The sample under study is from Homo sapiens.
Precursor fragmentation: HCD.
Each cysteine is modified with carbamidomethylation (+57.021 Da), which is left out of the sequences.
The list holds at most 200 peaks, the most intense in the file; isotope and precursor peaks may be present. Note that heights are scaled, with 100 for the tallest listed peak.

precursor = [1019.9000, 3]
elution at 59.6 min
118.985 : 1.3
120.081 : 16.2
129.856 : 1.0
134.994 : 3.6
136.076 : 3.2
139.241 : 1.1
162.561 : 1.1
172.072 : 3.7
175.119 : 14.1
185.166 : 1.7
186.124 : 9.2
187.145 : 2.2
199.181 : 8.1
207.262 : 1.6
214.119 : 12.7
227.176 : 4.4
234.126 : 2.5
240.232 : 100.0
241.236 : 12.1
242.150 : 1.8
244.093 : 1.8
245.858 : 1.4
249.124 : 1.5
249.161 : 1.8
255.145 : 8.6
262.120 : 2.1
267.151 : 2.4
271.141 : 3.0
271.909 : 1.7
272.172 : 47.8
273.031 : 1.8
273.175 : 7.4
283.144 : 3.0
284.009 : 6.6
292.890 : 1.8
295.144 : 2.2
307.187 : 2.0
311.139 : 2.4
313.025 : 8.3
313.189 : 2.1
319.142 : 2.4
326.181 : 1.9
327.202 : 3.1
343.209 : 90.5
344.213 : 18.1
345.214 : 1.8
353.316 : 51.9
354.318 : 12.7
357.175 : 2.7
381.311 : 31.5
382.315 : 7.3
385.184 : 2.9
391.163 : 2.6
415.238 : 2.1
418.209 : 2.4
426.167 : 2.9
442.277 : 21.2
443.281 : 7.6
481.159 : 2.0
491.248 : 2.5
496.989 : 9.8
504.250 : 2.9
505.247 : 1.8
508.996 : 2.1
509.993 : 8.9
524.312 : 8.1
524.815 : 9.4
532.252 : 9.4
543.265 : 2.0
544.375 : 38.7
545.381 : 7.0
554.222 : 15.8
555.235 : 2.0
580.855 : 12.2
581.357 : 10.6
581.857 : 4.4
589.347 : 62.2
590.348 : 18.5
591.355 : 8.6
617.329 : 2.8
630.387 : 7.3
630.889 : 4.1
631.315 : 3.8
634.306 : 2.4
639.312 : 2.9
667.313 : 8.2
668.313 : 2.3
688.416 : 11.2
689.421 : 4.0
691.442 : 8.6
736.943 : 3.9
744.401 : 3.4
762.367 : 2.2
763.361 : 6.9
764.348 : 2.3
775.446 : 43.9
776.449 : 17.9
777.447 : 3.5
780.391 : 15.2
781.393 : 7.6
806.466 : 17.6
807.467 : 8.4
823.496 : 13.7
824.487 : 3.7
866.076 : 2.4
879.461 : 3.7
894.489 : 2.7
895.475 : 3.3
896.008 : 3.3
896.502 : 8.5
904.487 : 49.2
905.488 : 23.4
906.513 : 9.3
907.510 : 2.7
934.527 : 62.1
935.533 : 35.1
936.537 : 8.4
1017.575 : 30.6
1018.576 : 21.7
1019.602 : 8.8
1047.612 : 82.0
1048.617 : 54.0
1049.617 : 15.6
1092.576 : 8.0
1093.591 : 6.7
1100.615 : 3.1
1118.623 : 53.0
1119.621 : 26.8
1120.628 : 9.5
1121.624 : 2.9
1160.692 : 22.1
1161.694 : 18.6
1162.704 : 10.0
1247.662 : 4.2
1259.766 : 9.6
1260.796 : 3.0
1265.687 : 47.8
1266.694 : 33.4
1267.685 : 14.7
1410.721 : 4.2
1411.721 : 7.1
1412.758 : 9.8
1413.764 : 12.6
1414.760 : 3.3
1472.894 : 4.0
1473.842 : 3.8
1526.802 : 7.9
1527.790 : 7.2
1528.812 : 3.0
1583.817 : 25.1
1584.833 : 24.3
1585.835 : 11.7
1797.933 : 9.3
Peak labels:
- y_1 +R, 175.12
- y_2 +P, 272.17
- y_3 +A, 343.21
- y_4 +V, 442.28
- y_5 +F, 589.35
- y_6 +V, 688.42
- y_7 +S, 775.45
- y_8 +E, 904.49
- y_9 +L, 1017.58
- y_10 +T, 1118.62
- y_11 +F, 1265.69
- y_12 +F, 1412.76
- y_13 +N, 1526.80
- y_14 +G, 1583.82
- y_2-17, 255.15
- y_3-17, 326.18
- y_10-18, 1100.62
- internal GN, 172.07
- internal VN-28, 186.12
- internal II-28, 199.18
- internal VN, 214.12
- internal II, 227.18
- internal QI, 242.15
- internal DQ, 244.09
- internal FT, 249.12
- internal NF, 262.12
- internal FF-28, 267.15
- internal NVG, 271.14
- internal YF-28, 283.14
- internal FF, 295.14
- internal YF, 311.14
- internal VNV, 313.19
- internal GNF, 319.14
- internal LVN, 327.20
- internal DQI, 357.18
- internal NVGN, 385.18
- internal FDQ, 391.16
- internal VGNF, 418.21
- internal YFD, 426.17
- internal FTLE, 491.25
- internal YFDQ, 554.22
- immonium F, 120.08
- immonium Y, 136.08
- y_2 isotope, 273.18
- y_3 isotope, 344.21
- y_3 2nd isotope, 345.21
- y_4 isotope, 443.28
- y_5 isotope, 590.35
- y_5 2nd isotope, 591.36
- y_6 isotope, 689.42
- y_7 isotope, 776.45
- y_7 2nd isotope, 777.45
- y_8 isotope, 905.49
- y_9 isotope, 1018.58
- y_10 isotope, 1119.62
- y_10 2nd isotope, 1120.63
- y_10 3rd isotope, 1121.62
- y_11 isotope, 1266.69
- y_12 isotope, 1413.76
- y_12 2nd isotope, 1414.76
- y_14 isotope, 1584.83
- y_14 2nd isotope, 1585.84
Proposed peptides: {"RIIYFDQILVNVGNFFTLESVFVAPR": "fairly high"}
Modified residues: none | Chemical formula: C146H221N35O37 | Calculated monoisotopic mass: 3056.6488 Da | Explained intensity: 49% | Cleavages seen: 14 of 25 | Protein: Cerebellin-4 (CBLN4, Q9NTU7) | Protein's organism: Homo sapiens | Observed mass: 3056.678 Da